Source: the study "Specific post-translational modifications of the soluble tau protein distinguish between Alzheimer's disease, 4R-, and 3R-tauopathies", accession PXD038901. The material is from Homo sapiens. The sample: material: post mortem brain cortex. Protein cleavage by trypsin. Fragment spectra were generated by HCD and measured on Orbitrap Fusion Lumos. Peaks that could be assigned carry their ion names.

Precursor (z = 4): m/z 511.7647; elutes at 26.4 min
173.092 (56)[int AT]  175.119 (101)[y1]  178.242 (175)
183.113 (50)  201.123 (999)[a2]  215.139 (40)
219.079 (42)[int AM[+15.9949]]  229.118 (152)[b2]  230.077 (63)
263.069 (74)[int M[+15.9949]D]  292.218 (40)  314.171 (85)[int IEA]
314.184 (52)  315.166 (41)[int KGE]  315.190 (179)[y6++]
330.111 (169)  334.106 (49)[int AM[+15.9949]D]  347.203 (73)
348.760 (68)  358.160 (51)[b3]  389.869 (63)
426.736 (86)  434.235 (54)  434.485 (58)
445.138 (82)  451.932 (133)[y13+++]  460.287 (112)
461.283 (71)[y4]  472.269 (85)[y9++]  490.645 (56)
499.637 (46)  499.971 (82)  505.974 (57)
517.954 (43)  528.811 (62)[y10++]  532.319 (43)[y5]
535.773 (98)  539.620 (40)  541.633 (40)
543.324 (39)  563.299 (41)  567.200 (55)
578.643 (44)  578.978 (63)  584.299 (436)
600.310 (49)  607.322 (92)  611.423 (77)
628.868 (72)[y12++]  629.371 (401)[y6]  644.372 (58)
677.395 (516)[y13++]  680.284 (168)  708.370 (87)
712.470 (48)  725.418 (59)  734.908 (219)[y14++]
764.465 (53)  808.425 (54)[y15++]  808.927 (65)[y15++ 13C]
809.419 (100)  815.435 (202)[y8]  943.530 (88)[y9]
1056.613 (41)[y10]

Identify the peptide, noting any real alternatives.
DIEAM[+15.9949]DPSILKGEPATGKR 0.99